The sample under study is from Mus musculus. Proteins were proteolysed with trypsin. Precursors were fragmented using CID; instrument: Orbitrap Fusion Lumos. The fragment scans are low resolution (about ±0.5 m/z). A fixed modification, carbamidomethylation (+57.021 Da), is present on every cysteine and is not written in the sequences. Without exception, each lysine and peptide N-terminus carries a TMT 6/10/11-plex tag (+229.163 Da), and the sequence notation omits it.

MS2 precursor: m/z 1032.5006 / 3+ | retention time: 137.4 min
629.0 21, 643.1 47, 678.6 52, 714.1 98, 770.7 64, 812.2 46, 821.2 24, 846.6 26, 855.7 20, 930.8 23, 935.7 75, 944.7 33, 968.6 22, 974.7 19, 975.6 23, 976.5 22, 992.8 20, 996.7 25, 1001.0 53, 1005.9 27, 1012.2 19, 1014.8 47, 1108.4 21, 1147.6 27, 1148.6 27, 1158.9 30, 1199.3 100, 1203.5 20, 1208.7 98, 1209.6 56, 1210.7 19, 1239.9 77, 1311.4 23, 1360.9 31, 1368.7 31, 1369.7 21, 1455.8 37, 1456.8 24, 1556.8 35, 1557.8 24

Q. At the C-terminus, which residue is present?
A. That is lysine (K).

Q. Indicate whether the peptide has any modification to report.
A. No reportable modification.

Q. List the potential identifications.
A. PGFGGLNCDHAALTSCPACYNQVK (confidence 0.99)

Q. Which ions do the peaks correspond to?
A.
b10^2: 643.1
b11^2: 678.6
b12^2: 714.1
b13^2: 770.7
b14^2: 821.2
b16-H2O^2: 935.7
b16^2: 944.7
b19^2: 1108.4
b9: 1147.6
y8: 1208.7
y8 13C: 1209.6
b22^2: 1311.4
b23^2: 1360.9
y9: 1368.7
y9 13C: 1369.7
y10: 1455.8
y10 13C: 1456.8
y11: 1556.8
y11 13C: 1557.8

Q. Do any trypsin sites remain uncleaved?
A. None were missed.